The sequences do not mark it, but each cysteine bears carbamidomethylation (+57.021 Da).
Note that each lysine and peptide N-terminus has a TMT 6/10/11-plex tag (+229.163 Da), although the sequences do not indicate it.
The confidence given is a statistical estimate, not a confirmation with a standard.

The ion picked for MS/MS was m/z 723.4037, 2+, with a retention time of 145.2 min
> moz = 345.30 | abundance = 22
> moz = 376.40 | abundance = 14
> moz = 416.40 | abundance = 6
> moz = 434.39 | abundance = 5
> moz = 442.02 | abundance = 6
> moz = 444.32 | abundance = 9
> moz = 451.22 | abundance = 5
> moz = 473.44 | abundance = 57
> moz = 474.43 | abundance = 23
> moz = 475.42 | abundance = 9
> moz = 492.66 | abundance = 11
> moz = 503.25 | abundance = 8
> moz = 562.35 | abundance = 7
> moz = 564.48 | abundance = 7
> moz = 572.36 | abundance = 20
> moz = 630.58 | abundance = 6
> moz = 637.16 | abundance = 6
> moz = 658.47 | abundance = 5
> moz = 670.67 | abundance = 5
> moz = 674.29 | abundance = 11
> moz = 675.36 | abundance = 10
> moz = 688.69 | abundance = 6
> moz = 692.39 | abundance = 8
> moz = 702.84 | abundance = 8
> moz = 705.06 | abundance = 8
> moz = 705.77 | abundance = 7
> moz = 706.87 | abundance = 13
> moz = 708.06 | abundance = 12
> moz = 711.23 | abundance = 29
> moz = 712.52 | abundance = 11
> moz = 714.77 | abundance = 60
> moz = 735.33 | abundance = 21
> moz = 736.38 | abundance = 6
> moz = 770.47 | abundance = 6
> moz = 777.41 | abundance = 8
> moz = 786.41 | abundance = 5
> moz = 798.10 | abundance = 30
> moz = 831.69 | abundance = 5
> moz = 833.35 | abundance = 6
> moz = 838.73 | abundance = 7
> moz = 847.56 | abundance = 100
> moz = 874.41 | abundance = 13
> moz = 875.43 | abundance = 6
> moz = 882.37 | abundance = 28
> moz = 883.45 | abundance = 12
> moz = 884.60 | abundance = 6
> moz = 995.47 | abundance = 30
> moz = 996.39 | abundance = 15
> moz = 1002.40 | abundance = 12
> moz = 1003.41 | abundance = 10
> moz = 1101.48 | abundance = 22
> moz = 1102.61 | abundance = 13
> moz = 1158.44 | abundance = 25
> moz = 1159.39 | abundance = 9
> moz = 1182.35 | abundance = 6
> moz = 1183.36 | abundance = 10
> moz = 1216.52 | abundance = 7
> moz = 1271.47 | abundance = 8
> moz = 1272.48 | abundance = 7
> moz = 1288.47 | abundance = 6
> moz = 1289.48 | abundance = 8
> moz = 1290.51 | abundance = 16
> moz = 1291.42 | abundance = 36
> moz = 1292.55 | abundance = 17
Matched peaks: 451.22 y3; 564.48 y4; 711.23 y5; 874.41 y6; 1002.40 y7; 1101.48 y8; 345.30 b1; 444.32 b2; 572.36 b3; 735.33 b4; 882.37 b5; 995.47 b6; 1158.44 b7; 1271.47 b8; 416.40 a2; 736.38 b4 isotope; 875.43 y6 isotope; 883.45 b5 isotope; 996.39 b6 isotope; 1003.41 y7 isotope; 1102.61 y8 isotope; 1159.39 b7 isotope; 1272.48 b8 isotope
Proposed peptide: DVQYFLYIR
Match confidence: 0.99
Runners-up: nothing close
Modified residues: only the fixed ones
Molecular formula: C67[13C]4H105N14[15N]O17
Mass error: +0.8 ppm
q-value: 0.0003
Source protein: Granulocyte-macrophage colony-stimulating factor receptor subunit alpha (CSF2RA, P15509)
Position in protein: 147-155
Neutral mass: 1444.793 Da
Stretches of unproven order: none

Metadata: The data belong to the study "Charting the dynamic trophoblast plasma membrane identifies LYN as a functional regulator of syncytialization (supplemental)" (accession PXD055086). Sampled organism(s): Homo sapiens. Proximity-labelled cells lysed, methanol-precipitated, reduced/alkylated, biotinylated proteins enriched on streptavidin agarose, on-bead trypsin digestion, TMT10plex labelling, pooled, desalted; LC-MS/MS on Orbitrap Fusion Lumos. Conditions of this sample: extract: streptavidin enrichment of proximity-biotinylated plasma membrane proteins. Digestion enzyme: trypsin. Mass spectrometer Orbitrap Fusion Lumos, fragmentation CID. Fragment m/z values are accurate only to about 0.5.